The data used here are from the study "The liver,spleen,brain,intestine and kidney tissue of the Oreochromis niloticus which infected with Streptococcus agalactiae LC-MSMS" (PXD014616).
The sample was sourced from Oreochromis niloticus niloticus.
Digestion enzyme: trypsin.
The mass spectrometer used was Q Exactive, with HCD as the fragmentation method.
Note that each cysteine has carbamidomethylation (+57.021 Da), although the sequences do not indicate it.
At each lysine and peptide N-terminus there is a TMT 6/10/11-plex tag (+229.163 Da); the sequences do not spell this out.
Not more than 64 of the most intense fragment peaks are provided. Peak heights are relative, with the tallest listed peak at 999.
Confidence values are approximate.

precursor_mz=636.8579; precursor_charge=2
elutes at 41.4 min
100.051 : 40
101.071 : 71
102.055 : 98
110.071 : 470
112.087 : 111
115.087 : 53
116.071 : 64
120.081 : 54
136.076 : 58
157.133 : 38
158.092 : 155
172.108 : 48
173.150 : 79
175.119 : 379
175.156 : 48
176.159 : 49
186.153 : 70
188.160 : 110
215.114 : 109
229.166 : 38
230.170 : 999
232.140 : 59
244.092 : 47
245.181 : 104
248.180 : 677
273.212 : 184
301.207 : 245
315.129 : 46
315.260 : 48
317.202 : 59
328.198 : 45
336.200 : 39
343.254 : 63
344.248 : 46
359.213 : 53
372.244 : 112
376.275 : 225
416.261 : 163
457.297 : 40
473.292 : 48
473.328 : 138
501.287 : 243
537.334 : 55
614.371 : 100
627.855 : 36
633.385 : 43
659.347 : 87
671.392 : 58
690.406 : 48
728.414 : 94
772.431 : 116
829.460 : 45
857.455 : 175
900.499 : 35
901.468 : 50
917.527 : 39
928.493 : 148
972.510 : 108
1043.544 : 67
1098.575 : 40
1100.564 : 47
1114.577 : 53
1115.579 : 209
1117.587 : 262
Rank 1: AAEIGGEALGR
Assignment confidence: firm
Alternative assignments: none
Modified residues: only the fixed ones
Precursor error: -1.9 ppm
Explained intensity: 53%
Backbone bonds with an ion: 10 of 10
Protein: Hemoglobin subunit alpha-B (LOC109201896, A0A669CYL7)
Taxon: Oreochromis niloticus
Peak annotations: 230.17 [tag ion] | 175.12 [y1] | 301.21 [b1] | 501.29 [b3] | 273.21 [a1] | 857.46 [b7] | 416.26 [y4] | 158.09 [y1-NH3] | 928.49 [b8] | 772.43 [y8] | 372.24 [b2] | 112.09 [Imm-R-NH3] | 215.11 [y2-NH3] | 972.51 [y10] | 614.37 [b4] | 102.06 [Imm-E] | 728.41 [b6] | 659.35 [y7] | 232.14 [y2] | 671.39 [b5] | 901.47 [y9] | 473.29 [a3] | 244.09 [internal GGE] | 344.25 [a2] | 315.13 [internal GGEA] | 829.46 [a7] | 328.20 [y3-NH3] | 627.86 [parent-H2O(2+)] | 900.50 [a8]